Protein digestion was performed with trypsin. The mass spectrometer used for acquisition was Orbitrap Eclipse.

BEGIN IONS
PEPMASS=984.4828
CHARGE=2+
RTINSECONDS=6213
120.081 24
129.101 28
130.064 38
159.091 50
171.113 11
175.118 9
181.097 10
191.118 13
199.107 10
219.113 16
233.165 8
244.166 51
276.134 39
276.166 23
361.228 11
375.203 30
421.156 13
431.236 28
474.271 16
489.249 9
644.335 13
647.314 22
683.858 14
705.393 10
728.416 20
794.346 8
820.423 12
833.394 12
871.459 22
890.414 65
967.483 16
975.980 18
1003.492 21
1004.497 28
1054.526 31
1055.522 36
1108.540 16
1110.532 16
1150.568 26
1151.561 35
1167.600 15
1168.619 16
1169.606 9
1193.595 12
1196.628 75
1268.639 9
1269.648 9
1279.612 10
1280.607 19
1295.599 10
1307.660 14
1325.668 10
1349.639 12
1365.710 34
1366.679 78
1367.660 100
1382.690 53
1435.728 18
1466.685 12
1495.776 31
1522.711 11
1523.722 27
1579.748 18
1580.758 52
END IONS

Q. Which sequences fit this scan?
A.
1. FAGIGGVSEFLGWTDQQR - 99%

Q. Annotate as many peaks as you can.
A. 175.118 = y1, 431.236 = y3, 647.314 = y5, 833.394 = y6, 890.414 = y7, 1003.492 = y8, 1150.568 = y9, 1279.612 = y10, 1522.711 = y13, 1579.748 = y14, 219.113 = b2, 276.134 = b3, 191.118 = a2, 975.980 = precursor-17^2, 120.081 = Imm-F, 159.091 = Imm-W
Probably mixed in: KVTNFAM[Oxidation]GGWWSGM[Oxidation]PTLSFDNSFLPK/3 at m/z 984.14, with 244.166 = y2, 705.393 = y6, 820.423 = y7, 967.483 = y8, 1054.526 = y9, 1167.600 = y10, 1365.710 = y12